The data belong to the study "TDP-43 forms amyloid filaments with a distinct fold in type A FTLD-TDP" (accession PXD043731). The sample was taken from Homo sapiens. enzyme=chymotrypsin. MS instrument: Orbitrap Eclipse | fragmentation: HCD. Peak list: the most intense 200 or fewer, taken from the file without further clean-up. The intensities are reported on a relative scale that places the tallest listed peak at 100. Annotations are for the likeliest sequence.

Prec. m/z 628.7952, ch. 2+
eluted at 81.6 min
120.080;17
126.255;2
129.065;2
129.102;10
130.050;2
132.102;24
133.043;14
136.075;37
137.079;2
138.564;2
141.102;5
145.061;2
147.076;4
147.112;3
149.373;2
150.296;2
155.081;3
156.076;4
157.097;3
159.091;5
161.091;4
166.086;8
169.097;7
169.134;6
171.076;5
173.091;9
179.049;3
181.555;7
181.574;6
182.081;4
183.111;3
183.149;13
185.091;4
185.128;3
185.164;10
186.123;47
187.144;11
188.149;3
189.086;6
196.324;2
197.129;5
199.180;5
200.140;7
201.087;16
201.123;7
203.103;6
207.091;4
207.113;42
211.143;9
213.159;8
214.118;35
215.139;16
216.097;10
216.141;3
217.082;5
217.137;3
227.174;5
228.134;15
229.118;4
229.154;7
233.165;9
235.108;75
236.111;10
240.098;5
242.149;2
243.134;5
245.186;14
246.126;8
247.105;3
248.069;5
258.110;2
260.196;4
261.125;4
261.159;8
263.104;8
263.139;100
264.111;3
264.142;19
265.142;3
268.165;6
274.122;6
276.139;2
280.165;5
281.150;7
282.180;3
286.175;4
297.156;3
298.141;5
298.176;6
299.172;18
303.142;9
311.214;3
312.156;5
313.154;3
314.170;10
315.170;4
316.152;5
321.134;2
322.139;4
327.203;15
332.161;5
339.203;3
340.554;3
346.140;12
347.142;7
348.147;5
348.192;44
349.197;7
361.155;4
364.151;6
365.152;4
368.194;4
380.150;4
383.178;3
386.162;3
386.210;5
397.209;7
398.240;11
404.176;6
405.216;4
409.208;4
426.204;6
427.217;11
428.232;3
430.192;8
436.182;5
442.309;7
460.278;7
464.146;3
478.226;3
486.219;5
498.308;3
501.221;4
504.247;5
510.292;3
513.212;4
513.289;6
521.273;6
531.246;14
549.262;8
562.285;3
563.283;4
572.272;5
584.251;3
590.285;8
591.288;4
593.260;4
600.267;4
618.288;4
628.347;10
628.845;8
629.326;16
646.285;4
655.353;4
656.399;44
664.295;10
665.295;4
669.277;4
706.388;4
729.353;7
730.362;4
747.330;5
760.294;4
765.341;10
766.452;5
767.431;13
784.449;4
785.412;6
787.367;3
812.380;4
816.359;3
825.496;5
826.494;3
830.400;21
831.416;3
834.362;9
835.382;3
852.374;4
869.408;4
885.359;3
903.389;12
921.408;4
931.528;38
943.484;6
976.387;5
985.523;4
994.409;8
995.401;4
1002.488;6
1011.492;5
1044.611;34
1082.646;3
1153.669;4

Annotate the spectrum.
132.102 -> y1 | 133.043 -> C(cam) immonium | 136.075 -> Y immonium | 137.079 -> Y immonium 13C | 207.113 -> a2 | 227.174 -> y2-H2O | 228.134 -> int. GGL | 235.108 -> b2 | 236.111 -> b2 13C | 245.186 -> y2 | 322.139 -> b3 | 361.155 -> int. SC(+57.02)I | 405.216 -> y3 | 436.182 -> b5 | 464.146 -> int. DTSC(+57.02) | 521.273 -> a6 | 549.262 -> b6 | 646.285 -> b7-H2O | 664.295 -> b7 | 665.295 -> b7 13C | 747.330 -> b8-H2O | 765.341 -> b8 | 834.362 -> b9-H2O | 852.374 -> b9

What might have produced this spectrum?
AYSGGLDTSC(+57.02)IL, confident